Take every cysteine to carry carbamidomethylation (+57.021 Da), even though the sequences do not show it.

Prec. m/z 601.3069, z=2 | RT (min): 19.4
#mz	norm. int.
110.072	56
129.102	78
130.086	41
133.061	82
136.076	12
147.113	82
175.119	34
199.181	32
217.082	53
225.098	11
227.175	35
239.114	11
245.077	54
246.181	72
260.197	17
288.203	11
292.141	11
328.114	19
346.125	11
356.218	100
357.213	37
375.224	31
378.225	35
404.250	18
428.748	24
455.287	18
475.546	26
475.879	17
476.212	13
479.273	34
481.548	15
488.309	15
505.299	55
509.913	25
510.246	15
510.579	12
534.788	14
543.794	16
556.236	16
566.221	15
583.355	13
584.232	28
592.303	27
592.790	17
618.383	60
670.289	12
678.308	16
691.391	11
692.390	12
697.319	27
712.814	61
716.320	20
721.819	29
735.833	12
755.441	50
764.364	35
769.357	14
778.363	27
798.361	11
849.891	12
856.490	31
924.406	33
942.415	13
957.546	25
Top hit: DETTHITGSLK (99%)
PTMs: none | Formula: C50H84N14O20 | Calculated monoisotopic mass: 1200.5986 Da | Cleavages seen: 9 of 10 | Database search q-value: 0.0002 | Species: Mycobacterium tuberculosis | Residues whose order the peaks leave open: G8-S9
Matched peaks:
y1 147.11
y1-18 129.10
y6 618.38
H immonium 110.07
y5 505.30
b2 245.08
a2 217.08
y7 755.44
y1-17 130.09
y7^2+ 378.23
y9^2+ 479.27
b9-18 924.41
y8 856.49
b5 584.23
b6 697.32
precursor-18^2+ 592.30
y9 957.55
y8^2+ 428.75
b3-18 328.11
y4 404.25
precursor-17^2+ 592.79
y2 260.20
a5 556.24
y10^2+ 543.79
b5-18 566.22
y10-18^2+ 534.79
b9 942.42
b7 798.36
internal TH 239.11
b3 346.13

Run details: The study covers Homo sapiens and Mycobacterium tuberculosis H37Rv. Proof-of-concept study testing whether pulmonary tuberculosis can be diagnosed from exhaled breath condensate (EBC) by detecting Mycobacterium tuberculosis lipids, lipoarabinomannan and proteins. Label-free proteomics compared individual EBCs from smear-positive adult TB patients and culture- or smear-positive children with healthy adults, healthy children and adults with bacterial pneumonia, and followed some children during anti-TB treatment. Sample conditions: material: exhaled breath condensate; extract: total protein, trypsin digest. The digest was prepared with trypsin. Spectra from Q Exactive HF-X.